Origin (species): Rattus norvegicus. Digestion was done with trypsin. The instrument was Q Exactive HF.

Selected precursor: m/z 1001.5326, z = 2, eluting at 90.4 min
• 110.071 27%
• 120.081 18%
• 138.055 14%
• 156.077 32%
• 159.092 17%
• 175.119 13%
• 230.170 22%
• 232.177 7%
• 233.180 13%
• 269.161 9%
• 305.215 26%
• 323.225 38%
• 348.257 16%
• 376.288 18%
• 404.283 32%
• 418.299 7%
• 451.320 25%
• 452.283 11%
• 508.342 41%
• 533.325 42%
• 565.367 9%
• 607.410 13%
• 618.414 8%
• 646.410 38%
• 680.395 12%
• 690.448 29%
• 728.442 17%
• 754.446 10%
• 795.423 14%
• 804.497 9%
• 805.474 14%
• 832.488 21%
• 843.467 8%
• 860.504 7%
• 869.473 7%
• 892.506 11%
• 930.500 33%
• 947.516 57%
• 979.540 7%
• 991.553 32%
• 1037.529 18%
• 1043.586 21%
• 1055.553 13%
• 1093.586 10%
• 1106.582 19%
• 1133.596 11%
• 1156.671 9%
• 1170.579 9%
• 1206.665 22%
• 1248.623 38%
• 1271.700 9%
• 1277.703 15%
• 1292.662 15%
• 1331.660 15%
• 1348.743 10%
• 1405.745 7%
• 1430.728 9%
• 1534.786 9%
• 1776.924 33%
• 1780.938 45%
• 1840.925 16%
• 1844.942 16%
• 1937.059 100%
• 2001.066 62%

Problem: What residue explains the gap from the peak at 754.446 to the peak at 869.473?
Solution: The residue matching the gap of 115.027 is aspartate (D), residue mass 115.027.

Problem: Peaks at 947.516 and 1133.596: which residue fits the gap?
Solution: A residue mass of 186.079, that of tryptophan (W), matches the observed gap of 186.080.

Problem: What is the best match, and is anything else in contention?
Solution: (+304.21)-VELWDWDM(+15.99)VGK(+304.21) (secure, 99%)

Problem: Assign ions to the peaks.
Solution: immonium W = 159.092 | whole tag = 305.215 | a1 = 376.288 | b1 = 404.283 | y1 = 451.320 | y2 = 508.342 | b2 = 533.325 | y3 = 607.410 | a3 = 618.414 | b3 = 646.410 | y4-CH4SO = 690.448 | y4 = 754.446 | a4 = 804.497 | y5-CH4SO = 805.474 | b4 = 832.488 | y5 = 869.473 | b5 = 947.516 | y6-CH4SO = 991.553 | y6 = 1055.553 | y7-CH4SO = 1106.582 | b6 = 1133.596 | y7 = 1170.579 | b7 = 1248.623 | y8-CH4SO = 1292.662 | b8-CH4SO = 1331.660 | y9-CH4SO = 1405.745 | b9-CH4SO = 1430.728 | y10-CH4SO = 1534.786

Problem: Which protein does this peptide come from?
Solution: RAS protein activator like 1 (Rasal1, D3ZHY9), residues 198 to 208.

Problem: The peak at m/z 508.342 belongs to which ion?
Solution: The ion observed at m/z 508.342 is y2. It represents the last 2 residues (GK), charge 1+.

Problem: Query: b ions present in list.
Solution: b1, b2, b3, b4, b5, b6 and b7.

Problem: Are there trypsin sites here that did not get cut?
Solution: No missed sites.